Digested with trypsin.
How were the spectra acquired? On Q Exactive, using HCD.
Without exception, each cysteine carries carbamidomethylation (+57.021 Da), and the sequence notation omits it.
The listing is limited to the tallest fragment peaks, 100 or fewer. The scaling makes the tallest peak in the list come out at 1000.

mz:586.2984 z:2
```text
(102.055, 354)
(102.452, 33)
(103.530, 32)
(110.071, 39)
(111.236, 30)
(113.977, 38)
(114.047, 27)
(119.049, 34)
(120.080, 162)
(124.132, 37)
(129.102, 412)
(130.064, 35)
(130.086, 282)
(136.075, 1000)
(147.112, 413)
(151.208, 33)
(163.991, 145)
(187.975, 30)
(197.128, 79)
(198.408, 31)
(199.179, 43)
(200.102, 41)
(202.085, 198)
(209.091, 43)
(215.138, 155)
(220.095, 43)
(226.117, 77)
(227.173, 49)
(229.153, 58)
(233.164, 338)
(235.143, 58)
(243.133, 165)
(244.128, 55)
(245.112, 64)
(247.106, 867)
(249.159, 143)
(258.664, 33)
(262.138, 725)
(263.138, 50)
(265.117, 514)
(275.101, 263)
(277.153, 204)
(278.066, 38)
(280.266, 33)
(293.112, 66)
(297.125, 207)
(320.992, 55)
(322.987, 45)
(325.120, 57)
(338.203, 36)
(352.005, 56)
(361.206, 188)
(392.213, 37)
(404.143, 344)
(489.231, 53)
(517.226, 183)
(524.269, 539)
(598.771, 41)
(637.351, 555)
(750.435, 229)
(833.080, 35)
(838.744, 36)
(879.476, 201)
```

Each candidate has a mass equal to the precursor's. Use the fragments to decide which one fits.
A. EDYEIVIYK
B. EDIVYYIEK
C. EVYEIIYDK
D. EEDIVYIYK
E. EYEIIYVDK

The peptide is EYEIIYVDK (E).

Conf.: 99%
Fragment ions:
y_1 +K: 147.11
y_2 +D: 262.14
y_3 +V: 361.21
y_4 +Y: 524.27
y_5 +I: 637.35
y_6 +I: 750.44
y_7 +E: 879.48
b_2 +EY: 293.11
y_1-H2O: 129.10
y_1-NH3: 130.09
y_2-H2O: 244.13
y_2-NH3: 245.11
b_2-H2O: 275.10
b_3-H2O: 404.14
b_4-H2O: 517.23
a_1: 102.06
a_2: 265.12
int II-CO: 199.18
int EI-CO: 215.14
int II: 227.17
int YV-CO: 235.14
int EI: 243.13
int IY-CO: 249.16
int YV: 263.14
int IY: 277.15
imm. Y: 136.08